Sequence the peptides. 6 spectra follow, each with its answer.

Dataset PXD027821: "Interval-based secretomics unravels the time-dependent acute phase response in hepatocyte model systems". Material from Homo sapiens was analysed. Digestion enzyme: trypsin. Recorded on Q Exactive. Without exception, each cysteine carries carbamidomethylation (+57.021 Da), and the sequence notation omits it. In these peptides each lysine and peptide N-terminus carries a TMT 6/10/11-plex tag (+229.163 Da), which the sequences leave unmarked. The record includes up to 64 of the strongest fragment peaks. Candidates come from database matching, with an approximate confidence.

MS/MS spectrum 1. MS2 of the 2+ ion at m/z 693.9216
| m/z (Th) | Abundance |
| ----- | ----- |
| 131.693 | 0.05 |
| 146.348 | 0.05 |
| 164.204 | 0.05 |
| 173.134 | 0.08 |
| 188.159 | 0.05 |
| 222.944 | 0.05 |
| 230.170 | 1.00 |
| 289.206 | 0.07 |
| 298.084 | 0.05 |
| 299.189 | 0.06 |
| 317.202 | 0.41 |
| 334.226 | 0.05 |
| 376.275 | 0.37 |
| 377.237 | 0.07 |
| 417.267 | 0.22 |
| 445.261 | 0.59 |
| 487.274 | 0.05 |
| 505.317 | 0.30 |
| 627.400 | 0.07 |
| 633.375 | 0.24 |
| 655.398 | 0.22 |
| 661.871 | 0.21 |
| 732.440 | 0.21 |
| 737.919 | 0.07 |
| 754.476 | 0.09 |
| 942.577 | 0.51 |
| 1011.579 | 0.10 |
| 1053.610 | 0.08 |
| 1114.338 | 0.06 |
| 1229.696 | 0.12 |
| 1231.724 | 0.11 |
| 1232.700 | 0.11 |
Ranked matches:
- SQPLVQEK (0.99)
Assigned peaks: cleaved tag at 230.170 | a(1) at 289.206 | b(1) at 317.202 | y(1) at 376.275 | a(2) at 417.267 | b(2) at 445.261 | y(2) at 505.317 | a(4) at 627.400 | y(3) at 633.375 | b(4) at 655.398 | y(4) at 732.440 | y(6) at 942.577 | y(7)-NH3 at 1053.610

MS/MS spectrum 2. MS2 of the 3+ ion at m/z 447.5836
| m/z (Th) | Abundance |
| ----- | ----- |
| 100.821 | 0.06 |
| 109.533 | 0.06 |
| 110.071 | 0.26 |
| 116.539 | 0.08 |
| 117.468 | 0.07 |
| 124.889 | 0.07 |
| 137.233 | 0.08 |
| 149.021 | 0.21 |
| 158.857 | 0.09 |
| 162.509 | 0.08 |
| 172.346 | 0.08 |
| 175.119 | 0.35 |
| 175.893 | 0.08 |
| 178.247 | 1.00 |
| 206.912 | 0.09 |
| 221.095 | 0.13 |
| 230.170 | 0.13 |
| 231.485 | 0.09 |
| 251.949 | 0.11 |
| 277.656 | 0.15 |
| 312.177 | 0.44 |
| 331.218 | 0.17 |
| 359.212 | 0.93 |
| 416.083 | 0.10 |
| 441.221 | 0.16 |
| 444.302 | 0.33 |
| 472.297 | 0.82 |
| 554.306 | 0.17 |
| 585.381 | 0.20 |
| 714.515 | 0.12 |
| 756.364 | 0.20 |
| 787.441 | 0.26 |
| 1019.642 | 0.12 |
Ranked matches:
- ELISDLEHR (0.99)
Assigned peaks: H immonium at 110.071 | y(1) at 175.119 | cleaved tag at 230.170 | y(4)^2 at 277.656 | y(2) at 312.177 | a(1) at 331.218 | b(1) at 359.212 | y(3) at 441.221 | a(2) at 444.302 | b(2) at 472.297 | y(4) at 554.306 | b(3) at 585.381 | y(6) at 756.364 | b(5) at 787.441

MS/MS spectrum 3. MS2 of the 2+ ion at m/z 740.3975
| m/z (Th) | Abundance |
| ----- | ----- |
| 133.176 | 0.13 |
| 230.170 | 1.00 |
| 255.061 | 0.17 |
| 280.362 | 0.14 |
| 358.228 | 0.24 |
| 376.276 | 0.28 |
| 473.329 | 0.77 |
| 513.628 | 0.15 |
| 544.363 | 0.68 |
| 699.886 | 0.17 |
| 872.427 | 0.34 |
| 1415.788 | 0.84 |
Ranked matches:
- QNM[+15.9949]TTDAPK (0.99)
Assigned peaks: cleaved tag at 230.170 | b(1) at 358.228 | y(1) at 376.276 | y(2) at 473.329 | y(3) at 544.363 | b(6)-CH4SO at 872.427

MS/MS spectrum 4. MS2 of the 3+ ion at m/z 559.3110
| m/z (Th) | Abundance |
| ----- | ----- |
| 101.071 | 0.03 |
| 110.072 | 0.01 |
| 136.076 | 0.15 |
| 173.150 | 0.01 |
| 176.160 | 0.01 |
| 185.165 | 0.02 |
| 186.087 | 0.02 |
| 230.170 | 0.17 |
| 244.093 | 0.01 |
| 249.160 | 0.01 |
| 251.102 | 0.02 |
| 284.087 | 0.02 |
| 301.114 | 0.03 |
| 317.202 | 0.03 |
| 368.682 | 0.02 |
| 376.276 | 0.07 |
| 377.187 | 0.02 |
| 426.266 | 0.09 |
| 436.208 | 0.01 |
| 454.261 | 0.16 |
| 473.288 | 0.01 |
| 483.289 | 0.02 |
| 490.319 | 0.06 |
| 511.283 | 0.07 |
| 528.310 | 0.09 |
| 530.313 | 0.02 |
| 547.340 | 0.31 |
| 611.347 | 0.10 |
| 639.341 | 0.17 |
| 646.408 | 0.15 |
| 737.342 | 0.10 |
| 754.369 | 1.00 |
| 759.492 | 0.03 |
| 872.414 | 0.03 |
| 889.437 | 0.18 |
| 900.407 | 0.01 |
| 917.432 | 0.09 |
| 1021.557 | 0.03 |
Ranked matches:
- SHGQDYLVGNK (0.99)
Assigned peaks: Q immonium at 101.071 | H immonium at 110.072 | Y immonium at 136.076 | internal GQ at 186.087 | cleaved tag at 230.170 | internal QD at 244.093 | internal GQD at 301.114 | b(1) at 317.202 | b(5)-H2O^2 at 368.682 | y(1) at 376.276 | a(2) at 426.266 | b(2) at 454.261 | y(2)-NH3 at 473.288 | a(3) at 483.289 | y(2) at 490.319 | b(3) at 511.283 | y(3)-NH3 at 530.313 | y(3) at 547.340 | a(4) at 611.347 | b(4) at 639.341 | y(4) at 646.408 | b(5)-NH3 at 737.342 | b(5) at 754.369 | y(5) at 759.492 | a(6) at 889.437 | b(6)-NH3 at 900.407 | b(6) at 917.432

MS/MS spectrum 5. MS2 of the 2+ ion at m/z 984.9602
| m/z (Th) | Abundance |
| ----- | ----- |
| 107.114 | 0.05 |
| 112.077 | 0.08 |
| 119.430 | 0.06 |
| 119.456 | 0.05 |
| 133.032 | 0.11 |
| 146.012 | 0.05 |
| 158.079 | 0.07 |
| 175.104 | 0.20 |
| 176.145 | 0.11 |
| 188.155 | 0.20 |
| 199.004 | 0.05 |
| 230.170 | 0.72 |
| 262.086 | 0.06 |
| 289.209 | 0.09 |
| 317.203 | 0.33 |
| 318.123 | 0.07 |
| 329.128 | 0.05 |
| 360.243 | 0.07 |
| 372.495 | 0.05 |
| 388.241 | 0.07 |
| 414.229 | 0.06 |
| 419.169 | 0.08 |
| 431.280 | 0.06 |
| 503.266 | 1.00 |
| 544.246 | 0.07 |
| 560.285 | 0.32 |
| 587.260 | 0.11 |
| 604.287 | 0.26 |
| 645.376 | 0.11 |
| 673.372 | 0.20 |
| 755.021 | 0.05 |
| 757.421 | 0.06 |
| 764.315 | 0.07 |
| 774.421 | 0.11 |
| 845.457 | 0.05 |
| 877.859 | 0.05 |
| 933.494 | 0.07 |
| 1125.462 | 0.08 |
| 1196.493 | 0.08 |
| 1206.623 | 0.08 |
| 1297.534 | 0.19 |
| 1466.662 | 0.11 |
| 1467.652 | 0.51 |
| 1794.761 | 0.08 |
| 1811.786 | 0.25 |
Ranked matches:
- SADGLTASCLCPATCR (0.99)
Assigned peaks: cleaved tag at 230.170 | internal TC at 262.086 | a(1) at 289.209 | b(1) at 317.203 | y(2)-NH3 at 318.123 | internal CPA at 329.128 | a(2) at 360.243 | b(2) at 388.241 | y(3)-NH3 at 419.169 | b(3) at 503.266 | b(4) at 560.285 | y(5)-NH3 at 587.260 | y(5) at 604.287 | a(5) at 645.376 | b(5) at 673.372 | y(6) at 764.315 | b(6) at 774.421 | b(7) at 845.457 | y(13) at 1466.662

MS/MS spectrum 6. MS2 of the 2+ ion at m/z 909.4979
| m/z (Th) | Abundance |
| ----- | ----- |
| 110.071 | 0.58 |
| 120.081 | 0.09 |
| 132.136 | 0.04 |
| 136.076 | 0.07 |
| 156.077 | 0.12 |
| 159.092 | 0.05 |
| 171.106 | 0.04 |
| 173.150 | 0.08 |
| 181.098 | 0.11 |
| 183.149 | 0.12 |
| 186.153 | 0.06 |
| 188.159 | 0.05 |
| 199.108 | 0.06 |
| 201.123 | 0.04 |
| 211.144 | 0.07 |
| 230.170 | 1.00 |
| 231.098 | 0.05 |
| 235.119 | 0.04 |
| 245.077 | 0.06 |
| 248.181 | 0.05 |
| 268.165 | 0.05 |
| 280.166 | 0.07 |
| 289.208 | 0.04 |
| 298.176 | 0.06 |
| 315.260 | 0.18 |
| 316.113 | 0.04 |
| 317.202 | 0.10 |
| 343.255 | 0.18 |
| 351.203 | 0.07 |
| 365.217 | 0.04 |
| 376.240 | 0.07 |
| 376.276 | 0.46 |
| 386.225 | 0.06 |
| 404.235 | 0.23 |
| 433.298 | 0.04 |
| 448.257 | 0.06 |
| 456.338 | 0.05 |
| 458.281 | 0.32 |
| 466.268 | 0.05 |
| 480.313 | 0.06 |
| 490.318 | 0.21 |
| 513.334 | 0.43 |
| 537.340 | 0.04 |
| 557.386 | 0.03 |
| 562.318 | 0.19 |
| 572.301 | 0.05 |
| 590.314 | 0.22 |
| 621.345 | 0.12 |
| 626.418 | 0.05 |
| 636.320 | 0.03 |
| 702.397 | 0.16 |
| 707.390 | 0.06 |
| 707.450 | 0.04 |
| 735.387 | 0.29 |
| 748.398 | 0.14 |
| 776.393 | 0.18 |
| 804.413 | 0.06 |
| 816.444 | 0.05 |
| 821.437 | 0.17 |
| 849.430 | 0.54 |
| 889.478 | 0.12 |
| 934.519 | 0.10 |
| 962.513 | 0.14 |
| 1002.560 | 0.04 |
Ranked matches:
- SSWWIINPDGGK (0.99)
Assigned peaks: W immonium at 159.092 | cleaved tag at 230.170 | a(1) at 289.208 | b(1) at 317.202 | a(2) at 376.240 | y(1) at 376.276 | b(2)-H2O at 386.225 | b(2) at 404.235 | y(2) at 433.298 | y(3) at 490.318 | a(3) at 562.318 | b(3)-H2O at 572.301 | b(3) at 590.314 | y(5) at 702.397 | a(4) at 748.398 | b(4) at 776.393 | y(6) at 816.444 | b(5) at 889.478 | b(6) at 1002.560